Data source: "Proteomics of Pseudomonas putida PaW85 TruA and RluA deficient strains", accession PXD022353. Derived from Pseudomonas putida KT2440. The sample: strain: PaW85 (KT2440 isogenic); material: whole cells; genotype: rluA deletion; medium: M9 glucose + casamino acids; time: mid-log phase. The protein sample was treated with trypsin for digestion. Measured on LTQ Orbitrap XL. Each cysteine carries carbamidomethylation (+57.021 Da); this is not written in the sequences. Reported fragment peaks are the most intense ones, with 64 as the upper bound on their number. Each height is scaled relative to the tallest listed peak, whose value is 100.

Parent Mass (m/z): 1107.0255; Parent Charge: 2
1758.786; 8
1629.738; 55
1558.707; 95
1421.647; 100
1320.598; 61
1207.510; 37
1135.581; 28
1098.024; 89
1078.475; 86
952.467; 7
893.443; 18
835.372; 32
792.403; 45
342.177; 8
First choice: LGGNLEAHTLEGWGYNYYR (almost certain)
Mods: none | Theoretical neutral mass: 2212.0338 Da | Precursor mass error: +1.2 ppm | Share of listed intensity explained: 99% | Precursor neutral mass: 2212.036 Da
Peak identities:
y11: 1421.647
y12: 1558.707
p-H2O²⁺: 1098.024
y8: 1078.475
y10: 1320.598
y13: 1629.738
b8: 792.403
y9: 1207.510
y6: 835.372
b11: 1135.581
b9: 893.443
y14: 1758.786
b4: 342.177